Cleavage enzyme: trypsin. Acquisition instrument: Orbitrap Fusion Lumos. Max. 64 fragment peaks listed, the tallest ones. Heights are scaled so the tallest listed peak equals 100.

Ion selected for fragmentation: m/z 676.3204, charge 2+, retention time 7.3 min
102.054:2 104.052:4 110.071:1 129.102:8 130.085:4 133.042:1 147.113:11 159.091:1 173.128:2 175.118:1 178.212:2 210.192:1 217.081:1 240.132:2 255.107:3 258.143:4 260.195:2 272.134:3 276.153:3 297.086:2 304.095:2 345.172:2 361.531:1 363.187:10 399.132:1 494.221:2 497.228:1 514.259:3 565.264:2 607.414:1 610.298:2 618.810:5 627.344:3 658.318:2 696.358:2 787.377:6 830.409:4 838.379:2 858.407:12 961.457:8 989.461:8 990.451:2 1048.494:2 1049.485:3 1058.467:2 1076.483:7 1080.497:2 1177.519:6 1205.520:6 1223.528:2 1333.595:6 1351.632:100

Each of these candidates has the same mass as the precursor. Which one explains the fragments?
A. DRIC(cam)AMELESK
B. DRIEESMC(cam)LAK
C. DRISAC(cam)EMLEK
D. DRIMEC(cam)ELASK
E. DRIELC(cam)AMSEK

Answer E: DRIELC(cam)AMSEK. Counting the matched b and y ions gives 7 for A, 7 for B, 7 for C, 5 for D and 16 for E.

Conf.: 99%
Assigned peaks:
ion	m/z
parent	1351.632
b7	858.407
y1	147.113
y3	363.187
a8	961.457
b8	989.461
y1-H2O	129.102
b9	1076.483
b6	787.377
b10	1205.520
y10²⁺	618.810
y1-NH3	130.085
imm(M)	104.052
y2-H2O	258.143
b2-NH3	255.107
b4	514.259
b2	272.134
y2	276.153
b5	627.344
a9	1048.494
y5	565.264
y7	838.379
imm(E)	102.054
b9-H2O	1058.467
y9	1080.497
y10-NH3²⁺	610.298
y3-H2O	345.172
y4	494.221
imm(C(cam))	133.042
b4-NH3	497.228